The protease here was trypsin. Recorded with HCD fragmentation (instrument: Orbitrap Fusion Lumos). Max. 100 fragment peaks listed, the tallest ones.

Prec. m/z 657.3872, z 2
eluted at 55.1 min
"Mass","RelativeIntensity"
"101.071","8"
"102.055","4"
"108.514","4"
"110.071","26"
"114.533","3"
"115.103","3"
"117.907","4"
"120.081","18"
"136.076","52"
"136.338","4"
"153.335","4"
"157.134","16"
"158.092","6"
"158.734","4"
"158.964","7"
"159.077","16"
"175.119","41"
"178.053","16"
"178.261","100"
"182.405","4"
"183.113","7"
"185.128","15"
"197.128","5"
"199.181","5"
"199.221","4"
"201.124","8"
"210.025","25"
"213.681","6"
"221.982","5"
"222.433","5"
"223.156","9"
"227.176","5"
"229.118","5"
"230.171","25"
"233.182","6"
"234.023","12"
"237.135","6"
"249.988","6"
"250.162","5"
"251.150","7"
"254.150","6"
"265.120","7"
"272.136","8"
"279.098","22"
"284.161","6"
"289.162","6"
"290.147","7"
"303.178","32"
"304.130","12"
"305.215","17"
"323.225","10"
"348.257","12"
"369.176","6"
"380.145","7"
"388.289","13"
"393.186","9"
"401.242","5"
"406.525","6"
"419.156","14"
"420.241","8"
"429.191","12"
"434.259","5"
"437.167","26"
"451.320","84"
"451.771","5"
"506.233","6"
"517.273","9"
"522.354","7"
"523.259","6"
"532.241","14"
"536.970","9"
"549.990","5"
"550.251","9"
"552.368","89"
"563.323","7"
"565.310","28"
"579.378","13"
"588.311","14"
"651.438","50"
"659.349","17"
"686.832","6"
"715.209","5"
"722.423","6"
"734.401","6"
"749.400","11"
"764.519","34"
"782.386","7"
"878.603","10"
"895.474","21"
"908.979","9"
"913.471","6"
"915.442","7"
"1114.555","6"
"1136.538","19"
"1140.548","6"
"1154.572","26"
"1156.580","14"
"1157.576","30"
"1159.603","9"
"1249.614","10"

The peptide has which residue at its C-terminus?
Lysine, symbol K.

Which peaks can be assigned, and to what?
y1 +K(tmtpro) 451.320; y2 +T 552.368; y3 +V 651.438; y4 +L 764.519; b2 +GT 159.077; b4 +YD 437.167; b5 +I 550.251; b3-H2O 304.130; b4-H2O 419.156; b5-H2O 532.241; internal-TYD 380.145; immonium Y 136.076; intact tag 305.215

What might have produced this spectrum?
GTYDILVTK(tmtpro) (confidence 0.99)

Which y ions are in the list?
y1, y2, y3 and y4.

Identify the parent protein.
cAMP-dependent protein kinase type II-alpha regulatory subunit (Prkar2a, P12367), residues 179 to 187.